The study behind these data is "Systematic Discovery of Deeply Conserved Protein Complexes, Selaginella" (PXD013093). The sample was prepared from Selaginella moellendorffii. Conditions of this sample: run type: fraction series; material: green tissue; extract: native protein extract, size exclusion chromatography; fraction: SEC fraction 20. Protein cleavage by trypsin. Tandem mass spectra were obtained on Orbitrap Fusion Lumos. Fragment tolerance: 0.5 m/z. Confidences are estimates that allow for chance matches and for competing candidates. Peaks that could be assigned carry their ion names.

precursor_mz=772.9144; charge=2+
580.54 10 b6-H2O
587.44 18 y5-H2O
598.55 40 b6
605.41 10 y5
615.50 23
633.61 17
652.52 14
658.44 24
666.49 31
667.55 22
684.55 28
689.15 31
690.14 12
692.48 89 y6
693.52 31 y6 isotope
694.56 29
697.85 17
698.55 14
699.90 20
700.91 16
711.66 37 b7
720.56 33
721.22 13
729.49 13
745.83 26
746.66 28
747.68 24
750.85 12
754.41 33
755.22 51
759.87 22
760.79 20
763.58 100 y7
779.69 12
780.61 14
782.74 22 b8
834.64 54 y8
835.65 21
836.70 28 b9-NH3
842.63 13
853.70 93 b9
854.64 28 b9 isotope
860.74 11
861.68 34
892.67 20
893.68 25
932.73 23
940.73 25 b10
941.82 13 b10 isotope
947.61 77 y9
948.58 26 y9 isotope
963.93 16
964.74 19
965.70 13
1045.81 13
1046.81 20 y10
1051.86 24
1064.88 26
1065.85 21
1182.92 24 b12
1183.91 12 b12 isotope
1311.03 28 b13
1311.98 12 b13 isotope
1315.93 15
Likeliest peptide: NIASLVLAASELQES, very strong
PTMs: none | Formula: C66H113N17O25 | Mass error: +3.2 ppm | Cleavages seen: 8 of 14 | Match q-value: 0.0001 | Residues whose order the peaks leave open: N1-L5, E11-L12, E14-S15